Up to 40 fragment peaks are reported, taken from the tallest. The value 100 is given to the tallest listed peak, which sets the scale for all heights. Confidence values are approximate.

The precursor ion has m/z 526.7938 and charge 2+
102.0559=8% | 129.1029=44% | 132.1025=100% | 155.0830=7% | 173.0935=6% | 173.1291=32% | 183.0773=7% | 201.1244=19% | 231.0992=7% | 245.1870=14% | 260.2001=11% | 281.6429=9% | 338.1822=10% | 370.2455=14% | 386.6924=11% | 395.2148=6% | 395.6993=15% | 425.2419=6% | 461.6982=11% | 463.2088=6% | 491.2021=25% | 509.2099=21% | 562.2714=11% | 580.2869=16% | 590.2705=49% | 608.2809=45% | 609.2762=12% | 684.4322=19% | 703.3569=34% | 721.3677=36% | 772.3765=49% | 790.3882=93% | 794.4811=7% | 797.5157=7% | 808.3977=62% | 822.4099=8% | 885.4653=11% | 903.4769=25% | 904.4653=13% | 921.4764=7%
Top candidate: EAGNHVISII
ID confidence: 0.99
Calculated mass: 1051.5662 Da; Error: +6.5 ppm; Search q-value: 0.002; Protein match: Ferredoxin--NADP+ reductase (SAMN02745219_02205, A0A1M6I5J4); Cleavage: one end was not made by the enzyme
Interpreted peaks: y1 132.1025 | y2 245.1870 | b5 509.2099 | b6 608.2809 | b7 721.3677 | b8 808.3977 | b9 921.4764 | b2-H2O 183.0773 | b5-H2O 491.2021 | b6-H2O 590.2705 | b7-H2O 703.3569 | b8-H2O 790.3882 | b8-H2O++ 395.6993 | b9-H2O 903.4769 | a1 102.0559 | a2 173.0935 | a6 580.2869 | int(IS-CO) 173.1291 | int(IS) 201.1244

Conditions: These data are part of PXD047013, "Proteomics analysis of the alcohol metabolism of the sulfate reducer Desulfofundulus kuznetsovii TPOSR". Sample origin: Desulfofundulus sp. TPOSR. Experimental condition: strain: TPOSR (DSM 110707); genome: GCF_011393055.1; material: cells; treatment: methanol (20 mM) as electron donor; time: mid-exponential phase. The sample was digested using trypsin. Data were collected with HCD fragmentation on Orbitrap Exploris 480.